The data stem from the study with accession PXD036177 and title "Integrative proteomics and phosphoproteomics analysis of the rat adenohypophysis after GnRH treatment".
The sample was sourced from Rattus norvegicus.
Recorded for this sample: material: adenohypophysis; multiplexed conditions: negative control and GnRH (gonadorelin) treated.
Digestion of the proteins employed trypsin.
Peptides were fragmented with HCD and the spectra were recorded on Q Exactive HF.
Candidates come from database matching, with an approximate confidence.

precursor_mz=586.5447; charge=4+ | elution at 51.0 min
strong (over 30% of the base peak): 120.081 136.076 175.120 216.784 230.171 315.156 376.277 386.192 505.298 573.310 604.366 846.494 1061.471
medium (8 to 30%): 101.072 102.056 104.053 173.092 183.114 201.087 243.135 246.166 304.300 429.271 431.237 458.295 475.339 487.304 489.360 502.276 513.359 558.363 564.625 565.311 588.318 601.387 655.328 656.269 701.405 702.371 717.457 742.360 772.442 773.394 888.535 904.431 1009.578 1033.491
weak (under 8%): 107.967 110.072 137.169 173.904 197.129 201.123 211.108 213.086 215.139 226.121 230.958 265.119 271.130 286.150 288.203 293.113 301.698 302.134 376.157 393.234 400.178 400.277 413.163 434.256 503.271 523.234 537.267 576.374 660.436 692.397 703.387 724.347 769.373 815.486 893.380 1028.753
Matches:
#1 [TMT6plex]-GFAVLEYETAEMAEAAQQR (0.99)
Modifications: a TMT 6/10/11-plex tag on the N-terminus
Chemical formula: C99[13C]4H160N25[15N]O34S
Error: +3.5 ppm
Matched intensity: 41%
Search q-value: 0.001
Measured neutral mass: 2342.150 Da
Order not shown by the fragments: G1-F2, Y7-E11, A13-E14
Fragment assignments: 101.072 is immonium Q, 102.056 is immonium E, 104.053 is immonium M, 120.081 is immonium F, 136.076 is immonium Y, 175.120 is y1+, 230.171 is intact tag, 286.150 is y2-NH3+, 302.134 is int ETA, 431.237 is y3+, 434.256 is b2+, 502.276 is y4+, 505.298 is b3+, 573.310 is y5+, 576.374 is a4+, 604.366 is b4+, 717.457 is b5+, 773.394 is y7+, 846.494 is b6+, 904.431 is y8+